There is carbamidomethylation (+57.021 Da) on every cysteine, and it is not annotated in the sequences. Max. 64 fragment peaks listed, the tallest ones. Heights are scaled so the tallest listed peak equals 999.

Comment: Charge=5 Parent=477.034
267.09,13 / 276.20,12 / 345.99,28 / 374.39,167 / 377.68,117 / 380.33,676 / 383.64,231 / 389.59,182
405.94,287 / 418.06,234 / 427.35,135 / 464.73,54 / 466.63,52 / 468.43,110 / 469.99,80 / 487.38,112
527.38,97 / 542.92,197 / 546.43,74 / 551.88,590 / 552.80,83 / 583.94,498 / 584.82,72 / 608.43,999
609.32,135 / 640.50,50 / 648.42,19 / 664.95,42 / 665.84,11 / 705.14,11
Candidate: HEFHKWSTIIENNFQEGHK (90%)
PTMs: none
Elemental formula: C108H153N31O31
Monoisotopic mass: 2380.1349 Da
Bonds covered: 6 of 18
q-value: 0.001
Protein's organism: Homo sapiens
Precursor neutral mass: 2380.134 Da
Order not fixed by the main ion series: H1-T8, F14-Q15, E16-K19
Assigned peaks: b9+++ at 389.59, y10+++ at 405.94, b10+++ at 427.35, y4 at 469.99, y8++ at 487.38, b8++ at 527.38, y9-H2O++ at 542.92, b13+++ at 546.43, y9++ at 551.88, b9++ at 583.94, y10++ at 608.43, b10++ at 640.50, y11++ at 664.95

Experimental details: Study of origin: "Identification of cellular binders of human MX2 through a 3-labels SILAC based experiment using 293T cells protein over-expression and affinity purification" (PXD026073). Sample origin: Homo sapiens. Sample conditions: strain: 293T; material: cell lysate; extract: streptavidin affinity purification. The enzyme used for digestion was trypsin. Measurements were performed with LTQ Orbitrap Velos as the instrument. Low-resolution MS/MS; allow 0.5 m/z on fragment masses.